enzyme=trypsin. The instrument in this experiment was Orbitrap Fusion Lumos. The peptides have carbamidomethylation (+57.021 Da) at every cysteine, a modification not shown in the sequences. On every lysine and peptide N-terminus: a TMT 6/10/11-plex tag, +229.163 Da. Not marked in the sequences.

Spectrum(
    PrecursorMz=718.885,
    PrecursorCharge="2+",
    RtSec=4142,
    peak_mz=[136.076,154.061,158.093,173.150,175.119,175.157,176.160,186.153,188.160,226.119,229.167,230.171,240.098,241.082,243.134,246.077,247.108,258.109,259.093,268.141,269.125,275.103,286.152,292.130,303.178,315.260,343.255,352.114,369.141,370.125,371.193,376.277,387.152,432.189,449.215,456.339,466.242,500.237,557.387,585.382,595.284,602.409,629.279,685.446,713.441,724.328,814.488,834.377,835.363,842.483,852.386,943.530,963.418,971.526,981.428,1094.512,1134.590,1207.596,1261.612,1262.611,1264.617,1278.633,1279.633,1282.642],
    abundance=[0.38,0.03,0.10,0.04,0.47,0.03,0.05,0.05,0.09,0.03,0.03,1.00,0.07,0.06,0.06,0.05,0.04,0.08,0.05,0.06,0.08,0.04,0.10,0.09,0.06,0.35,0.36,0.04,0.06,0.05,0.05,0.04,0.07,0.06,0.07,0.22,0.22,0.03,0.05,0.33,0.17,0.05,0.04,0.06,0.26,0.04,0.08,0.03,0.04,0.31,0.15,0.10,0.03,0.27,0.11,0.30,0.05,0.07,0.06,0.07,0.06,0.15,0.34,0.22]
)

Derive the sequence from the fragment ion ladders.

Converting the precursor at m/z 718.885 (2+) to neutral mass gives 1435.755 Da.

With water plus a proton (19.018) as the starting point, the y ladder from the C-terminus reads:
y1 175.119: +156.101 = R
y2 303.178: +128.059 = Q
y3 466.242: +163.064 = Y
y4 595.284: +129.042 = E
y5 724.328: +129.044 = E
y6 852.386: +128.058 = Q
y7 981.428: +129.042 = E
y8 1094.512: +113.084 = L/I
End of the y ladder to MH+: 342.25 = L/I with the terminal +229.16

b ladder from the N-terminus, baseline proton = 1.007:
b1 343.255: +342.248 = L/I with the terminal +229.16
b2 456.339: +113.084 = L/I
b3 585.382: +129.043 = E
b4 713.441: +128.059 = Q
b5 842.483: +129.042 = E
b6 971.526: +129.043 = E
b7 1134.590: +163.064 = Y
Step from the final b ion to the whole peptide (MH+ - H2O): 284.16 = a gap that may be Q + R (this step gives no order)

matched_peptide = ILEQEEYQR; calculated_mass = 1435.751 Da. The ladders do not distinguish L from I.

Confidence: 99%
Labelled peaks:
ion	m/z
whole tag	230.171
y1	175.119
immonium Y	136.076
b1	343.255
a1	315.260
b3	585.382
b5	842.483
y8	1094.512
b6	971.526
b4	713.441
y3	466.242
b2	456.339
y4	595.284
y6	852.386
y7	981.428
y2-NH3	286.152
a6	943.530
y1-NH3	158.093
int. YQ	292.130
int. EQ	258.109
a5	814.488
int. EQE	387.152
y3-NH3	449.215
int. EQ-H2O	240.098
int. EQE-H2O	369.141
int. LE	243.134
y2	303.178
int. EE-H2O	241.082
a4	685.446
a3	557.387
int. LEQ	371.193
b7	1134.590
int. EE	259.093
y6-NH3	835.363
y5	724.328
y7-H2O	963.418
y6-H2O	834.377
int. LEQE	500.237